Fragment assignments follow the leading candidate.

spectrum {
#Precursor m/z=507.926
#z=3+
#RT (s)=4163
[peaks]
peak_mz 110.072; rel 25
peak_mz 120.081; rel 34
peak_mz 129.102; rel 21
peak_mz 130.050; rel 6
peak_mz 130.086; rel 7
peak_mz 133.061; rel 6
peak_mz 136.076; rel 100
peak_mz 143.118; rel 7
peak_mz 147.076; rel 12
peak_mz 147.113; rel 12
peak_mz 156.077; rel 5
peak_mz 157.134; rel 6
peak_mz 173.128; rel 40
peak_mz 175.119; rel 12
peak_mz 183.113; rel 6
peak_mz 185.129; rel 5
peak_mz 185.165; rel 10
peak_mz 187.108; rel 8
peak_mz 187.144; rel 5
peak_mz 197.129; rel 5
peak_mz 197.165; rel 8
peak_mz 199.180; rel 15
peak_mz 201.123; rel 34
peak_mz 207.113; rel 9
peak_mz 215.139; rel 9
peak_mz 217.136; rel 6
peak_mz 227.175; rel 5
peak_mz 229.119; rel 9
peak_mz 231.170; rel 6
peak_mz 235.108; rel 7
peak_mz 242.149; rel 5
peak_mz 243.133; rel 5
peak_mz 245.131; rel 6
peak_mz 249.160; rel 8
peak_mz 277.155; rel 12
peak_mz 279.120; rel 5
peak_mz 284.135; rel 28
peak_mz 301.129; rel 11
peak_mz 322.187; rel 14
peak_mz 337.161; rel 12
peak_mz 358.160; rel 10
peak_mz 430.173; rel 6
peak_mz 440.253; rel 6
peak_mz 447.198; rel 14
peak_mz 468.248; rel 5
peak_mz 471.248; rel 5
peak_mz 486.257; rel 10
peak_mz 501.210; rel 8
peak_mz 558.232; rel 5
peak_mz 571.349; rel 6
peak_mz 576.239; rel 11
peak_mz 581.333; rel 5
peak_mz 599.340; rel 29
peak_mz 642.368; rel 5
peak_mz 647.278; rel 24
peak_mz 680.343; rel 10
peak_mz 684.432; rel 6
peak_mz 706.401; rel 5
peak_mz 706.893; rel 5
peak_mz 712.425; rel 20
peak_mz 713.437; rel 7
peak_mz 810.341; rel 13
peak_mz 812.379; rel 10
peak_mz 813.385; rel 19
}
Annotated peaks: 110.072 -> H immonium, 130.050 -> y1-NH3, 136.076 -> Y immonium, 147.076 -> y1, 284.135 -> y2, 358.160 -> IED internal, 430.173 -> y3-NH3, 447.198 -> y3, 468.248 -> b4-H2O, 471.248 -> IEDI internal, 486.257 -> b4, 501.210 -> AEYH internal, 558.232 -> y4-H2O, 576.239 -> y4, 581.333 -> b5-H2O, 599.340 -> b5, 647.278 -> y5, 684.432 -> a6, 712.425 -> b6, 810.341 -> y6
Interpretation: KIEDILYAEYHQ [very high]
Molecular formula: C70H104N16O22
Order not shown by the fragments: K1-D4

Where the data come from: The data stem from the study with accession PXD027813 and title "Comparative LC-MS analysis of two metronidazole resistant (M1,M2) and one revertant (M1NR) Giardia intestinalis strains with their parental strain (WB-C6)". The sample material stems from Giardia lamblia ATCC 50803. The sample: material: trophozoite cells; medium: TYI-S-33; strain: WB-C6; genotype: parental, metronidazole sensitive. Digestion enzyme: trypsin. Fragmentation by HCD; spectra measured on Q Exactive Plus.